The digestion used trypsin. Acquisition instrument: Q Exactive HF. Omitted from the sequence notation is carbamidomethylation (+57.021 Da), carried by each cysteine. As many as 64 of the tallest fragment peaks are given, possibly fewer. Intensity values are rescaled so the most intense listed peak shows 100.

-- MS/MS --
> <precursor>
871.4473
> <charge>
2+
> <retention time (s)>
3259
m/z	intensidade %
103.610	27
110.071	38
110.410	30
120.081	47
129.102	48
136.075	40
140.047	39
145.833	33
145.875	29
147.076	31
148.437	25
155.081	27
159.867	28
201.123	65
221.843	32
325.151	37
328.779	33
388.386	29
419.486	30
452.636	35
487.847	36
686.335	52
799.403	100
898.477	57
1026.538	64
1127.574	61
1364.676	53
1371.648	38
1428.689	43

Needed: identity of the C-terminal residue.
R, arginine.

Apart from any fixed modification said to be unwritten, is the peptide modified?
Modified: yes (oxidation on M6).

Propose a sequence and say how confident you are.
TVLGPM(ox)TQVSNIYFR
Reliability: 99%
Close rivals: none close

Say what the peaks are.
| m/z | ion |
|---|---|
| 799.403 | y6 |
| 898.477 | y7 |
| 1026.538 | y8 |
| 1127.574 | y9 |
| 1371.648 | y11 |
| 686.335 | y11++ |
| 1428.689 | y12 |
| 201.123 | b2 |
| 155.081 | int GP |
| 120.081 | Imm-F |
| 136.075 | Imm-Y |

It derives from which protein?
Basic proline-rich protein-like (LOC116304569, A0A6P8IVP7, Actinia tenebrosa), residues 234 to 248.

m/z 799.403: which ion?
The identity of the m/z 799.403 peak is y6: the last 6 residues (SNIYFR), charge 1+.

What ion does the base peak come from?
m/z 799.403 = y6; the last 6 residues (SNIYFR), charge 1+.